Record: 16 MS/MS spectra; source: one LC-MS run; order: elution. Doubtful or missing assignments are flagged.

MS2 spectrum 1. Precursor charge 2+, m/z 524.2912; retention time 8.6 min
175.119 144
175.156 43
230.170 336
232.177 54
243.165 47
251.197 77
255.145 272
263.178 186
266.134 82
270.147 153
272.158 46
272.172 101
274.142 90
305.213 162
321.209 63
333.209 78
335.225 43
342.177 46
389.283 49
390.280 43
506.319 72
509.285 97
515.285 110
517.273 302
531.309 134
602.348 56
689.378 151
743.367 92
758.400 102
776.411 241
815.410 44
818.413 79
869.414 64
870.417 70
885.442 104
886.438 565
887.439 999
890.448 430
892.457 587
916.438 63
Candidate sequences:
  (tmtpro)-PEASSPR (probable)
Monoisotopic mass: 1046.5681 Da
Residues the ladder does not order: P1-E2
What each peak is: 175.119 = y1, 255.145 = y2-NH3, 272.172 = y2, 305.213 = whole tag, 342.177 = y3-NH3, 515.285 = prec-H2O²⁺, 517.273 = y5, 531.309 = b2, 602.348 = b3, 689.378 = b4, 758.400 = b5-H2O, 776.411 = b5

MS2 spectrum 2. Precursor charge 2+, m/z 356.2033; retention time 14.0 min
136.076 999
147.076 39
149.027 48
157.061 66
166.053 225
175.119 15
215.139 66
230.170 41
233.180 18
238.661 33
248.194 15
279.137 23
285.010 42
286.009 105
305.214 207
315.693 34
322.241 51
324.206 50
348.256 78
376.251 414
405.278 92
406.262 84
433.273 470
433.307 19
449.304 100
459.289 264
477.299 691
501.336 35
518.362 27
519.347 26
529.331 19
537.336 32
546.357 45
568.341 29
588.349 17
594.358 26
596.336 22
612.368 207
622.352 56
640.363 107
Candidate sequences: unknown

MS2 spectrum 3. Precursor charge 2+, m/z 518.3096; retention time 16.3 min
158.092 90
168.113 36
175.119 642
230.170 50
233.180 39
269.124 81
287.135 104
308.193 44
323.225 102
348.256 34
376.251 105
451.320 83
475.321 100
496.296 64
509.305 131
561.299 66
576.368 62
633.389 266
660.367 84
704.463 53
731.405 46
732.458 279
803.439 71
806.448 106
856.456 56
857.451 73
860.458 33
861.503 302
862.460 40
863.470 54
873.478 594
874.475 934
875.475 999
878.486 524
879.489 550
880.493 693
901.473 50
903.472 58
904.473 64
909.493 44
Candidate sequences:
  (tmtpro)-AVTGVER (confident)
Monoisotopic mass: 1034.6045 Da
Residues the ladder does not order: none
What each peak is: 158.092 = y1-NH3, 175.119 = y1, 287.135 = y2-NH3, 348.256 = a1, 376.251 = b1, 475.321 = b2, 509.305 = prec-H2O²⁺, 561.299 = y5, 576.368 = b3, 633.389 = b4, 660.367 = y6, 704.463 = a5, 732.458 = b5, 861.503 = b6

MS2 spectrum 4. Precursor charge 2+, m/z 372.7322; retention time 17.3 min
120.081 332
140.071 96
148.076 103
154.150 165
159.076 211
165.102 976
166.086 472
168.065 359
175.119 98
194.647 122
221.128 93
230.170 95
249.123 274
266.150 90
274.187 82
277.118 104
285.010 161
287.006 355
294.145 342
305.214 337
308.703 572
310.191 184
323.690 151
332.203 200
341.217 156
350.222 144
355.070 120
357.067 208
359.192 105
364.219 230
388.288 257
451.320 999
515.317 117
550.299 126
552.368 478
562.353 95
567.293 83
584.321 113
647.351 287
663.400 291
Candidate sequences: no reliable match

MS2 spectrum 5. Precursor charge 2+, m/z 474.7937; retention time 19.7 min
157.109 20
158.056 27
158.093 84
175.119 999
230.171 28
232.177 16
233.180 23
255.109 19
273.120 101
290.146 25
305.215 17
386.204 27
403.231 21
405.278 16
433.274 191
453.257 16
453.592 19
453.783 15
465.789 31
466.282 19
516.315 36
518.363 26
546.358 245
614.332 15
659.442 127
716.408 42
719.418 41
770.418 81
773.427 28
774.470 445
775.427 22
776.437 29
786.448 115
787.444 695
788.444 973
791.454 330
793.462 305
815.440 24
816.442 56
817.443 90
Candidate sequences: no reliable match

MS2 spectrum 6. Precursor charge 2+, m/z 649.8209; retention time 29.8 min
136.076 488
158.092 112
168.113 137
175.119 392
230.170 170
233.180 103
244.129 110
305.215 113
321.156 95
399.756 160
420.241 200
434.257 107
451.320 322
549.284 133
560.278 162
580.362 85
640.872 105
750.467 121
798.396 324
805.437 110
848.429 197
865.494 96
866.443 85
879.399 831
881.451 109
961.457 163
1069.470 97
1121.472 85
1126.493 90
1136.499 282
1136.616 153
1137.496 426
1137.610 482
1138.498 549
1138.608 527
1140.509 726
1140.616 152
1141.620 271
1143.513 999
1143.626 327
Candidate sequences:
  (tmtpro)-DYSQYYR (probable)
Monoisotopic mass: 1297.6264 Da
Residues the ladder does not order: Y2-Q4
What each peak is: 136.076 = imm(Y), 158.092 = y1-NH3, 175.119 = y1, 305.215 = whole tag, 321.156 = y2-NH3, 420.241 = b1, 798.396 = b4, 879.399 = y6, 961.457 = b5

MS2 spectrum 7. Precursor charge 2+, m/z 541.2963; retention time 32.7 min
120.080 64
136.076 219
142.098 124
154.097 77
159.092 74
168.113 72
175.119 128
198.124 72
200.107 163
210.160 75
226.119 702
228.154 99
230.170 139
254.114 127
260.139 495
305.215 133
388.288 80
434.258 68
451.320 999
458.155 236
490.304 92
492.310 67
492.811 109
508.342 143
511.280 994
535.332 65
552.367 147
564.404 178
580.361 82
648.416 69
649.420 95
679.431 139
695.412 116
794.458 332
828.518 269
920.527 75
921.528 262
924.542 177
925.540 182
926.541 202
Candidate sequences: unassigned

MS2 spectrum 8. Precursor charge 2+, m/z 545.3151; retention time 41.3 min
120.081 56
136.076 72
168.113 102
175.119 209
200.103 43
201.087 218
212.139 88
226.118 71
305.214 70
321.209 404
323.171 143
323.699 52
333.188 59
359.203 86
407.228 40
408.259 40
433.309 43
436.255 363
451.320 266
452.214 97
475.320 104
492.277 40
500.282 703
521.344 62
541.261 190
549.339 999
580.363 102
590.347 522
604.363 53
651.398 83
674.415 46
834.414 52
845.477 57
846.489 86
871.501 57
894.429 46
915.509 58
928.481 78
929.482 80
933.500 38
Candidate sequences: unidentified

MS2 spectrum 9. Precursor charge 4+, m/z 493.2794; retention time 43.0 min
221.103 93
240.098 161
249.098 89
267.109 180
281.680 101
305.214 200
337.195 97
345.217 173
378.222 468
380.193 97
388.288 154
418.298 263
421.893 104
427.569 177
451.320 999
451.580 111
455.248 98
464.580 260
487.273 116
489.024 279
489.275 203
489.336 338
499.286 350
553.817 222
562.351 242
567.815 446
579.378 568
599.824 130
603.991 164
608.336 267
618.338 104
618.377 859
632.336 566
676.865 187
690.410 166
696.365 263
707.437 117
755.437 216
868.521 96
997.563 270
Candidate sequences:
  (tmtpro)-LAEHIEHEQQK(tmtpro) (confident)
Monoisotopic mass: 1969.0878 Da
Residues the ladder does not order: none
What each peak is: 249.098 = EH-H2O internal, 267.109 = EH internal, 281.680 = y2-NH3²⁺, 305.214 = whole tag, 378.222 = b4²⁺, 380.193 = EHI internal, 418.298 = b1, 421.893 = b8³⁺, 451.320 = y1, 451.580 = y8³⁺, 464.580 = b9³⁺, 487.273 = y5²⁺, 489.024 = prec-NH3⁴⁺, 489.275 = prec-NH3⁴⁺ M+1, 489.336 = b2, 499.286 = b6²⁺, 562.351 = y2-NH3, 567.815 = b7²⁺, 579.378 = y2, 599.824 = y7-NH3²⁺, 608.336 = y7²⁺, 618.377 = b3, 632.336 = b8²⁺, 676.865 = y8²⁺, 690.410 = y3-NH3, 696.365 = b9²⁺, 707.437 = y3, 755.437 = b4, 868.521 = b5, 997.563 = b6

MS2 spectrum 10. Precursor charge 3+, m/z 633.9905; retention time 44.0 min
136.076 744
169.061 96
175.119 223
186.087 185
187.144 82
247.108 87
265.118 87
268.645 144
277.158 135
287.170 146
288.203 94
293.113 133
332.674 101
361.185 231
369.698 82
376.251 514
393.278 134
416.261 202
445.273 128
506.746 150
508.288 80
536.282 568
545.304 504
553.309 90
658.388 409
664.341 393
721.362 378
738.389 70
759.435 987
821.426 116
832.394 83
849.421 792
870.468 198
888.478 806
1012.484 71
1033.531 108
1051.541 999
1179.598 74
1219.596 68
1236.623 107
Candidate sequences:
  (tmtpro)-AC(cam)QGQYETIEQLR (confident)
Monoisotopic mass: 1898.9481 Da
Residues the ladder does not order: none
What each peak is: 136.076 = imm(Y), 175.119 = y1, 186.087 = QG internal, 265.118 = YE-CO internal, 288.203 = y2, 293.113 = YE internal, 376.251 = b1, 416.261 = y3, 508.288 = a2, 536.282 = b2, 545.304 = y4, 658.388 = y5, 664.341 = b3, 721.362 = b4, 759.435 = y6, 821.426 = a5, 832.394 = b5-NH3, 849.421 = b5, 870.468 = y7-H2O, 888.478 = y7, 1012.484 = b6, 1033.531 = y8-H2O, 1051.541 = y8, 1179.598 = y9, 1219.596 = y10-NH3, 1236.623 = y10

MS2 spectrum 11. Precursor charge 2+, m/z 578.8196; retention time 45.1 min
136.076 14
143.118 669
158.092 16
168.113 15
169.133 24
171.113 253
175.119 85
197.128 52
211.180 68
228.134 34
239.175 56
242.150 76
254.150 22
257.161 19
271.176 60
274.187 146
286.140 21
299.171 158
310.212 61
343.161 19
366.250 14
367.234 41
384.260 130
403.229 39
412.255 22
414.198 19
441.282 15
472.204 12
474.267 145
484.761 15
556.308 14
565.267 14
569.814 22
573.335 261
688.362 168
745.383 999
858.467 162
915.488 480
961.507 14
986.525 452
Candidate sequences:
  (ac)-GTAALGAELGVR (possible)
What each peak is: 158.092 = y1-NH3, 175.119 = y1, 257.161 = y2-NH3, 274.187 = y2, 343.161 = b4, 556.308 = y5-NH3, 569.814 = prec-H2O²⁺, 573.335 = y5

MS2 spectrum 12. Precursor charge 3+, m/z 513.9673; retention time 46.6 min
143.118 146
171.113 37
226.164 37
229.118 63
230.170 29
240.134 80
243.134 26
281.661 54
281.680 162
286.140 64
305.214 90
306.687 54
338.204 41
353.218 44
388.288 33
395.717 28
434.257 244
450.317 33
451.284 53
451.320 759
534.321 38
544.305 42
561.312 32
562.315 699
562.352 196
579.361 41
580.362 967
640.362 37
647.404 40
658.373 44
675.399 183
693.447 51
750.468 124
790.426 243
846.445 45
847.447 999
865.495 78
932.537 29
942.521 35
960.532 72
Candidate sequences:
  (tmtpro)-EQLDGLEK(tmtpro) (confident)
Monoisotopic mass: 1538.8801 Da
Residues the ladder does not order: none
What each peak is: 143.118 = GL-CO internal, 171.113 = GL internal, 226.164 = y1²⁺, 229.118 = LD internal, 243.134 = LE internal, 281.680 = y2-H2O²⁺, 286.140 = LDG internal, 305.214 = whole tag, 434.257 = b1, 451.320 = y1, 534.321 = a2, 544.305 = b2-H2O, 562.315 = b2, 562.352 = y2-H2O, 580.362 = y2, 647.404 = a3, 658.373 = b3-NH3, 675.399 = b3, 693.447 = y3, 750.468 = y4, 790.426 = b4, 847.447 = b5, 865.495 = y5, 932.537 = a6, 942.521 = b6-H2O, 960.532 = b6

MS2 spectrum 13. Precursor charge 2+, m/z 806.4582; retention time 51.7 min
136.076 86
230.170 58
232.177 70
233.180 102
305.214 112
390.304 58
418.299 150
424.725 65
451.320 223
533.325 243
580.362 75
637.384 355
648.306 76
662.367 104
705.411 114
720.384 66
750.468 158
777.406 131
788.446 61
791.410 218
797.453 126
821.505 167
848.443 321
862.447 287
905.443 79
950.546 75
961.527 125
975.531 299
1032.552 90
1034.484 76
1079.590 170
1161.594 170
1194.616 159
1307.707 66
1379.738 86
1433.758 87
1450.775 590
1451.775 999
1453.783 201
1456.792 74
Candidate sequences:
  (tmtpro)-LDEEALGEK(tmtpro) (confident)
Monoisotopic mass: 1610.9012 Da
Residues the ladder does not order: none
What each peak is: 305.214 = whole tag, 390.304 = a1, 418.299 = b1, 451.320 = y1, 533.325 = b2, 580.362 = y2, 637.384 = y3, 662.367 = b3, 750.468 = y4, 791.410 = b4, 797.453 = prec-H2O²⁺, 821.505 = y5, 862.447 = b5, 950.546 = y6, 975.531 = b6, 1032.552 = b7, 1079.590 = y7, 1161.594 = b8, 1194.616 = y8

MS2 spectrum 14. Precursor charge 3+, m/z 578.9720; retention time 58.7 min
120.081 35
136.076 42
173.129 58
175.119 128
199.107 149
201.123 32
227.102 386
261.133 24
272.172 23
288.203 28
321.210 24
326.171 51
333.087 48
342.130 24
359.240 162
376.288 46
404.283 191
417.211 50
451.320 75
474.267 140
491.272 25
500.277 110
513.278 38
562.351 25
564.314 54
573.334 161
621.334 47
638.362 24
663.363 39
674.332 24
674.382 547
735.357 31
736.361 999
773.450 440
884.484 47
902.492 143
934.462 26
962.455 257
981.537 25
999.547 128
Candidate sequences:
  (tmtpro)-VC(cam)GDPEVTVDALR (confident)
Monoisotopic mass: 1733.8943 Da
Residues the ladder does not order: none
What each peak is: 173.129 = VT-CO internal, 175.119 = y1, 199.107 = PE-CO internal, 201.123 = VT internal, 227.102 = PE internal, 288.203 = y2, 326.171 = PEV internal, 333.087 = C(cam)GD internal, 342.130 = DPE internal, 359.240 = y3, 376.288 = a1, 404.283 = b1, 474.267 = y4, 491.272 = y9-H2O²⁺, 500.277 = y9²⁺, 564.314 = b2, 573.334 = y5, 621.334 = b3, 674.382 = y6, 736.361 = b4, 773.450 = y7, 884.484 = y8-H2O, 902.492 = y8, 934.462 = a6, 962.455 = b6, 981.537 = y9-H2O, 999.547 = y9

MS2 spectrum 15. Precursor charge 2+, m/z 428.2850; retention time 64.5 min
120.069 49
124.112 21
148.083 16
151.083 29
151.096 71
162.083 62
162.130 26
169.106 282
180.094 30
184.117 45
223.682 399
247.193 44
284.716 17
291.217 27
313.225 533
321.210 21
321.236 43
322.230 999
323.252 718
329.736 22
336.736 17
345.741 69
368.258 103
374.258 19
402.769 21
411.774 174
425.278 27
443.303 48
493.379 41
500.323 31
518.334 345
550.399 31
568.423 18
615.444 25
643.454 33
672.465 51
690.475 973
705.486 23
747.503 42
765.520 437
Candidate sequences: no confident match

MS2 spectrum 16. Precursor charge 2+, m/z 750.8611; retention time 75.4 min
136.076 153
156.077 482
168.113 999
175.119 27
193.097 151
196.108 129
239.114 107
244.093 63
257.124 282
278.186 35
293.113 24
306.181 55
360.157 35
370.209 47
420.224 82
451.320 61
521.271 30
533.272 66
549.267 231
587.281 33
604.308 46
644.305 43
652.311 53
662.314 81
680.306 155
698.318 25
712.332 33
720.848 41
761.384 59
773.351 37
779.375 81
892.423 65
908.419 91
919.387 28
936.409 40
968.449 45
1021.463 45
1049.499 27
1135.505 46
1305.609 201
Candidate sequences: unassigned

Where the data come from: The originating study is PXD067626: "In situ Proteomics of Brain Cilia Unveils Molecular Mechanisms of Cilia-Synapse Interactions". Source species: Mus musculus. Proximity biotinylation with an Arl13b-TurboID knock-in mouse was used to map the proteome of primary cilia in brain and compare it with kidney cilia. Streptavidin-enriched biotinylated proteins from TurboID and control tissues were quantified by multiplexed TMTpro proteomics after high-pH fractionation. Proteins were proteolysed with trypsin. Acquired with HCD fragmentation.